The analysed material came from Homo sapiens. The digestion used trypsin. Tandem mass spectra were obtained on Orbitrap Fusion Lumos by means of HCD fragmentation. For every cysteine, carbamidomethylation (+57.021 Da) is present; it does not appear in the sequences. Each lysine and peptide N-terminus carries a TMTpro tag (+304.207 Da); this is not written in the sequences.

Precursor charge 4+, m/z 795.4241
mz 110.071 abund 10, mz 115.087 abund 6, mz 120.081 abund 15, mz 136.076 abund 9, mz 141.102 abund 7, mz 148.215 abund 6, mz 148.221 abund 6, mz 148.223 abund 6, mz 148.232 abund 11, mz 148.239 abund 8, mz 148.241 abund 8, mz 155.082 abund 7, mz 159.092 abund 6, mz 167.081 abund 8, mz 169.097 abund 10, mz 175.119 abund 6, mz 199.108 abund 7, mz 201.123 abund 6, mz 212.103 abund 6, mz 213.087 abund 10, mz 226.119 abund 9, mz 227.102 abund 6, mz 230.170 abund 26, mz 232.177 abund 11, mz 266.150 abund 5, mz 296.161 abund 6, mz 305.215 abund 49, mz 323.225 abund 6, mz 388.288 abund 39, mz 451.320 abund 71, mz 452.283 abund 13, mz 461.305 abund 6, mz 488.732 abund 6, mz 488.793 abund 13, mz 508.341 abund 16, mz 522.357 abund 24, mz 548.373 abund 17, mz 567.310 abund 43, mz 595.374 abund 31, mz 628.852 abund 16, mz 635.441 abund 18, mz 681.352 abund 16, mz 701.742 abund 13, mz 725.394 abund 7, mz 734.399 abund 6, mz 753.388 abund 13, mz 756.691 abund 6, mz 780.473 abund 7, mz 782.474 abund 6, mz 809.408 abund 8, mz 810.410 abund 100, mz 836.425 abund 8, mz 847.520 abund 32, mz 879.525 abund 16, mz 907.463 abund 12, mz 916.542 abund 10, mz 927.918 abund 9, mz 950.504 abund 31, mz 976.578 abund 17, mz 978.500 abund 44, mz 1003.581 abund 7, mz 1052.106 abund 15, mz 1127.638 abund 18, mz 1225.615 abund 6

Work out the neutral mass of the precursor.
From (m/z − 1.00728) × 4 we get 3177.667 Da.

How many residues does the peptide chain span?
It contains 20 residues.

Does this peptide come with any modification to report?
Yes, this peptide has phosphorylation on S15.

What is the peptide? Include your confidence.
FDWGPAPPTTFKPNS[Phospho]PDLAK (confident)

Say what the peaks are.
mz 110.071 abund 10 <unknown>, mz 115.087 abund 6 <unknown>, mz 120.081 abund 15 <F immonium>, mz 136.076 abund 9 <unknown>, mz 141.102 abund 7 <int(PA-CO)>, mz 148.215 abund 6 <unknown>, mz 148.221 abund 6 <unknown>, mz 148.223 abund 6 <unknown>, mz 148.232 abund 11 <unknown>, mz 148.239 abund 8 <unknown>, mz 148.241 abund 8 <unknown>, mz 155.082 abund 7 <int(GP)>, mz 159.092 abund 6 <W immonium>, mz 167.081 abund 8 <unknown>, mz 169.097 abund 10 <int(PA)>, mz 175.119 abund 6 <unknown>, mz 199.108 abund 7 <int(PT)>, mz 201.123 abund 6 <unknown>, mz 212.103 abund 6 <int(PN)>, mz 213.087 abund 10 <int(PD)>, mz 226.119 abund 9 <int(GPA)>, mz 227.102 abund 6 <unknown>, mz 230.170 abund 26 <unknown>, mz 232.177 abund 11 <unknown>, mz 266.150 abund 5 <int(PAP)>, mz 296.161 abund 6 <int(PPT)>, mz 305.215 abund 49 <whole tag>, mz 323.225 abund 6 <unknown>, mz 388.288 abund 39 <unknown>, mz 451.320 abund 71 <y1>, mz 452.283 abund 13 <b1>, mz 461.305 abund 6 <unknown>, mz 488.732 abund 6 <unknown>, mz 488.793 abund 13 <unknown>, mz 508.341 abund 16 <unknown>, mz 522.357 abund 24 <y2>, mz 548.373 abund 17 <unknown>, mz 567.310 abund 43 <b2>, mz 595.374 abund 31 <unknown>, mz 628.852 abund 16 <unknown>, mz 635.441 abund 18 <y3>, mz 681.352 abund 16 <unknown>, mz 701.742 abund 13 <unknown>, mz 725.394 abund 7 <a3>, mz 734.399 abund 6 <y14 3+>, mz 753.388 abund 13 <b3>, mz 756.691 abund 6 <unknown>, mz 780.473 abund 7 <y9-H3PO4 2+>, mz 782.474 abund 6 <int(TTFK)>, mz 809.408 abund 8 <unknown>, mz 810.410 abund 100 <b4>, mz 836.425 abund 8 <unknown>, mz 847.520 abund 32 <y5>, mz 879.525 abund 16 <int(PTTFK)>, mz 907.463 abund 12 <b5>, mz 916.542 abund 10 <y6-H3PO4>, mz 927.918 abund 9 <unknown>, mz 950.504 abund 31 <a6>, mz 976.578 abund 17 <int(PPTTFK)>, mz 978.500 abund 44 <b6>, mz 1003.581 abund 7 <y13-H3PO4 2+>, mz 1052.106 abund 15 <y14-H3PO4 2+>, mz 1127.638 abund 18 <y8-H3PO4>, mz 1225.615 abund 6 <y8>

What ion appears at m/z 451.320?
The identity of the m/z 451.320 peak is y1: the last residue (K), charge 1+.